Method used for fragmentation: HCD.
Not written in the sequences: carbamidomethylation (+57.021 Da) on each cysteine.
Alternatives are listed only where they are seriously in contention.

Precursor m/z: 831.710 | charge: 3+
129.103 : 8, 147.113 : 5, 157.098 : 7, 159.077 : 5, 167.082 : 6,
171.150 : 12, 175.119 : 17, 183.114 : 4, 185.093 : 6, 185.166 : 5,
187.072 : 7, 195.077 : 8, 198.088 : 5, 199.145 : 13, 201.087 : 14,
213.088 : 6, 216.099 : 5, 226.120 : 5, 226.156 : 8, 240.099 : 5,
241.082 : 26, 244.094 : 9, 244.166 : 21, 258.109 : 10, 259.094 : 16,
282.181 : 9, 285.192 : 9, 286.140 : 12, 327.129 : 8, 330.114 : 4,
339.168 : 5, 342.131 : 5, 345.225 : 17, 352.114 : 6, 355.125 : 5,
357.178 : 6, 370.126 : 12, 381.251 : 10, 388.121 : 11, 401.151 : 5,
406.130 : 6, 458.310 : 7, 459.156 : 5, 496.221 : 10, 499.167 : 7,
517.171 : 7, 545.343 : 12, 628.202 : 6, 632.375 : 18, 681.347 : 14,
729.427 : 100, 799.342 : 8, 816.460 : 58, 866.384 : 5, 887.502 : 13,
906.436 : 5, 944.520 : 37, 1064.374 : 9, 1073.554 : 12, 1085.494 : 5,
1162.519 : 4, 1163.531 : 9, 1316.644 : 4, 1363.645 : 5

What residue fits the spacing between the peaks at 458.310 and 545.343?
The residue matching the gap of 87.033 is serine (S), residue mass 87.032.

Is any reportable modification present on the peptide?
Yes, the peptide has oxidation on M7.

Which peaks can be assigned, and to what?
175.119 (y(1)) | 345.225 (y(3)) | 458.310 (y(4)) | 545.343 (y(5)) | 632.375 (y(6)) | 729.427 (y(7)) | 816.460 (y(8)) | 887.502 (y(9)) | 944.520 (y(10)) | 1073.554 (y(11)) | 1316.644 (y(14)) | 259.094 (b(2)) | 1064.374 (b(9)) | 241.082 (b(2)-H2O) | 370.126 (b(3)-H2O) | 499.167 (b(4)-H2O) | 157.098 (int. SP-CO) | 159.077 (int. AS) | 167.082 (int. SP-H2O) | 185.093 (int. SP) | 187.072 (int. DA) | 198.088 (int. GAS-H2O) | 201.087 (int. AE) | 216.099 (int. GAS) | 240.099 (int. AEG-H2O) | 244.094 (int. GDA) | 258.109 (int. AEG) | 286.140 (int. LGD) | 357.178 (int. ALGD) | 388.121 (int. EEM[Oxidation]-H2O) | 406.130 (int. EEM[Oxidation])

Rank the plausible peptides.
EEEEEEM[Oxidation]AALGDAEGASPSSLGLR - 90%

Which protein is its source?
Dynein axonemal assembly factor 8 (DNAAF8, Q8IYS4), residues 404 to 427.

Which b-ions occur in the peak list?
b2 and b9.

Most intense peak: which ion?
The signal at m/z 729.427 corresponds to y(7), namely the last 7 residues (PSSLGLR), charge 1+.